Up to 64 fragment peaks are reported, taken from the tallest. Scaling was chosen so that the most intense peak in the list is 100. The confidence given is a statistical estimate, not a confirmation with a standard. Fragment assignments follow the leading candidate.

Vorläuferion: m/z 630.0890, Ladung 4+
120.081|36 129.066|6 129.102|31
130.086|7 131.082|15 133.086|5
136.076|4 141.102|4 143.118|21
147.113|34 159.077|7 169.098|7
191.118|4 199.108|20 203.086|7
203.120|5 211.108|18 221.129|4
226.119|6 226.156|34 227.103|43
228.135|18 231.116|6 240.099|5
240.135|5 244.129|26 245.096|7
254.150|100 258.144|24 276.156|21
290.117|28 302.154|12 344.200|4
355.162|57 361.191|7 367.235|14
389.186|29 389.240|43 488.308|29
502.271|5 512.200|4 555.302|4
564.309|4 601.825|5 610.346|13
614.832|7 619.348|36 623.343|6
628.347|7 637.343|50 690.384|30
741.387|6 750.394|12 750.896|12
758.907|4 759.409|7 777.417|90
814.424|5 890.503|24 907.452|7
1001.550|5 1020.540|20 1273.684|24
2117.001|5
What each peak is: {"immonium F": 120.081, "y1-H2O": 129.102, "y1-NH3": 130.086, "int. SA-CO": 131.082, "int. AP-CO": 141.102, "y1": 147.113, "int. SA": 159.077, "int. AP": 169.098, "int. PE-CO": 199.108, "int. AM": 203.086, "int. MV-CO": 203.120, "a2": 226.156, "int. PE": 227.103, "int. MV": 231.116, "int. KD": 244.129, "b2": 254.150, "y2-H2O": 258.144, "y2": 276.156, "int. SAM": 290.117, "int. AMV": 302.154, "int. MVL": 344.200, "int. PEQ": 355.162, "b3": 367.235, "int. SAMV": 389.186, "y3": 389.240, "y4": 488.308, "b10 2+": 601.825, "y5": 619.348, "b11 2+": 637.343, "y6": 690.384, "b13-H2O 2+": 741.387, "b13 2+": 750.394, "b13 2+ isotope": 750.896, "y7-H2O": 759.409, "y7": 777.417, "b14 2+": 814.424, "y8": 890.503, "b11": 1273.684}
Proposed sequence: (+26.02)-VQIKDKDTTFAPEQISAMVLEK 80%; or anything else 20%
Precursor neutral mass: 2516.327 Da

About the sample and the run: Sample origin: Plasmodium falciparum 3D7. Sample details: material: infected red blood cells, mid-trophozoite stage; genotype: PTP7-GFP endogenous tag; treatment: GFP-Trap pull-down of PTP7-GFP; time: mid-trophozoite stage; medium: RPMI 1640 with human serum and AlbuMAX II, human red blood cells; extract: co-immunoprecipitation eluate (GFP-Trap). Digestion enzyme: trypsin. Source instrument: Q Exactive HF.